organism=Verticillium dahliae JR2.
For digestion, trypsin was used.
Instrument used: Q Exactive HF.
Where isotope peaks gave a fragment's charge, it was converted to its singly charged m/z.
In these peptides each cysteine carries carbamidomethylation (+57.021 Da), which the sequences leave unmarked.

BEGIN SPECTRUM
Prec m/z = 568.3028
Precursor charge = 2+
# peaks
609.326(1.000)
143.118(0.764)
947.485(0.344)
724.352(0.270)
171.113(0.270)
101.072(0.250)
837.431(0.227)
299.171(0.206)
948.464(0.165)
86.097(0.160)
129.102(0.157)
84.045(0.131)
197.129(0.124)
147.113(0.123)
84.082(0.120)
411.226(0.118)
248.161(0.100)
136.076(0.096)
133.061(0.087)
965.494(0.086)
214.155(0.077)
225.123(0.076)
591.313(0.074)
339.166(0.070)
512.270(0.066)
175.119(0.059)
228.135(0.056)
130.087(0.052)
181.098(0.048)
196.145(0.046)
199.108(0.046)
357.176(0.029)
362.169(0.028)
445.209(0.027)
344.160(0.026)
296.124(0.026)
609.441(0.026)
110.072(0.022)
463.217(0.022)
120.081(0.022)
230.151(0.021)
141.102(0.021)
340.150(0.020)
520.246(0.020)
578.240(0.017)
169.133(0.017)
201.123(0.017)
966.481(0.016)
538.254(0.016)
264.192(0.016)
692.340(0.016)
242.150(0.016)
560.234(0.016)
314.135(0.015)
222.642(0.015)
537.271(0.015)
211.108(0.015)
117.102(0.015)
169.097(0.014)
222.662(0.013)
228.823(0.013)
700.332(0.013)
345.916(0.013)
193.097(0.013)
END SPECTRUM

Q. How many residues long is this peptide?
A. It contains 10 residues.

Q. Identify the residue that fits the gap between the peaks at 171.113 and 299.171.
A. Gap 128.058: glutamine (Q), residue mass 128.059.

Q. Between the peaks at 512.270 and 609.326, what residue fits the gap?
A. The two peaks differ by 97.056; this matches proline (P), residue mass 97.053.

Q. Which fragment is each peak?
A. y1 at 147.113; y2 at 248.161; y3 at 411.226; y4 at 512.270; y5 at 609.326; y6 at 724.352; y7 at 837.431; y8 at 965.494; b2 at 171.113; b3 at 299.171; y1-18 at 129.102; y1-17 at 130.087; y2-18 at 230.151; y5-18 at 591.313; y8-18 at 947.485; y8-17 at 948.464; a2 at 143.118; PT-18 internal at 181.098; PT internal at 199.108; QL-28 internal at 214.155; VQ internal at 228.135; QL internal at 242.150; DPT-18 internal at 296.124; DPT internal at 314.135; PTY-18 internal at 344.160; QLD internal at 357.176; PTY internal at 362.169; PTYT internal at 463.217; Imm-Q-17 at 84.045; Imm-K-17 at 84.082; Imm-L/I at 86.097; Imm-Q at 101.072; Imm-Y at 136.076

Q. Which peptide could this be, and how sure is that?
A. AVQLDPTYTK
How sure: 99%